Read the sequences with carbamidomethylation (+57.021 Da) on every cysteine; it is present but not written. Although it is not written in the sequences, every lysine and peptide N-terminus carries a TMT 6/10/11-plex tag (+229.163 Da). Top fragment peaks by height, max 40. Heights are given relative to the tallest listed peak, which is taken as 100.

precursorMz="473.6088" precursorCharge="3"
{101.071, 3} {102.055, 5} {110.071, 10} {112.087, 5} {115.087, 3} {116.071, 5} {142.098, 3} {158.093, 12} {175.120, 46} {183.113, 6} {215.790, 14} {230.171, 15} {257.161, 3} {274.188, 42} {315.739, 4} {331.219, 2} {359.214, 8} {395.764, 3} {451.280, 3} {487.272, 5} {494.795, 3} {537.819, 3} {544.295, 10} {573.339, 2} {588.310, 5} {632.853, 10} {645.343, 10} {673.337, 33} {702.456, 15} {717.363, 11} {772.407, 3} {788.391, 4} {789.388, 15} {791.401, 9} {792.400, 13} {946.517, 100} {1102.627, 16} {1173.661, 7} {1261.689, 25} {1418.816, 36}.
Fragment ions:
ion	m/z
y1	175.120
precursor	1418.816
b6	1102.627
intact tag	230.171
b2	702.456
y1-NH3	158.093
y7	717.363
b7	1173.661
imm(R-NH3)	112.087
b5++	494.795
imm(Q)	101.071
b4++	451.280
Likeliest peptide: KDAQSNAAR
Match probability: 0.99
PTMs: only the fixed ones
Elemental formula: C53[13C]8H105N17[15N]2O19
Theoretical neutral mass: 1417.8043 Da
Error: +0.2 ppm
Intensity explained: 33%
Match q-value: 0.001
Protein: ATP-dependent RNA helicase A (DHX9, Q08211)
Taxon: Homo sapiens
Residues whose order the peaks leave open: K1-D2, A3-Q4

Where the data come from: The sample derives from Homo sapiens. Experimental condition: strain: iPSC line with NKX2-1 GFP and SFTPC tdTomato reporters; material: iPSC-derived alveolar epithelial type 2 cells; genotype: doxycycline-inducible KRAS G12D in AAVS1; extract: whole proteome; tmt mix: doxycycline vs vehicle. Proteolysis was carried out with trypsin. The measurements were made on Q Exactive HF-X. These are deconvoluted peaks, so an ion of higher charge, the precursor included, can appear at its 1+ m/z.